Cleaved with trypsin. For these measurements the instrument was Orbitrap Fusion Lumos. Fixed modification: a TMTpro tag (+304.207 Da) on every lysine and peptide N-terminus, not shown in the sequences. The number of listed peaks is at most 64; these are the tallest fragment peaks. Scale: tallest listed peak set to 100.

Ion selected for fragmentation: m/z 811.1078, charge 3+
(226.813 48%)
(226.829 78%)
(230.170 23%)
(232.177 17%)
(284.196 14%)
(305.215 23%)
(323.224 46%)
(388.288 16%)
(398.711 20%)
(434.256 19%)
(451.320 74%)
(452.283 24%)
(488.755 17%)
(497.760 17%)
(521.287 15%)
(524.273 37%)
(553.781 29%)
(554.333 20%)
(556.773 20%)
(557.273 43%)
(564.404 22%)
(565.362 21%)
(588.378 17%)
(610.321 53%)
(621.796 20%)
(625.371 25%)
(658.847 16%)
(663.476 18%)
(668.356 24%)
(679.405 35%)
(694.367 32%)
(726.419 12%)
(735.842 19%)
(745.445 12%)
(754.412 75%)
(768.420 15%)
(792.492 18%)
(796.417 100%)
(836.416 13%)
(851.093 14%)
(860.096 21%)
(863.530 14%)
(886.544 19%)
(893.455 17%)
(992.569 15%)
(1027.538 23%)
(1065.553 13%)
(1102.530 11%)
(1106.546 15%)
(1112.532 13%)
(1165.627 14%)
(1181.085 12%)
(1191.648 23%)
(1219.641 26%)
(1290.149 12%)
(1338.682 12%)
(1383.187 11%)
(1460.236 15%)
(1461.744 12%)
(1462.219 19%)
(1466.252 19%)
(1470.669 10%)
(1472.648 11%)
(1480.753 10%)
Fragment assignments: 305.215 -> intact tag, 434.256 -> b(1)+, 451.320 -> y(1)+, 521.287 -> b(2)+, 565.362 -> y(2)+, 668.356 -> b(3)+, 679.405 -> y(3)+, 768.420 -> a(4)+, 792.492 -> y(4)+, 796.417 -> b(4)+, 863.530 -> y(5)+, 992.569 -> y(6)+, 1065.553 -> b(7)+
Candidate: ESFQPTAVGFAEALNNK [confident, 99%]
Modified residues: only the fixed ones
Bonds covered: 11 of 16
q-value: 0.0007
Measured neutral mass: 2430.302 Da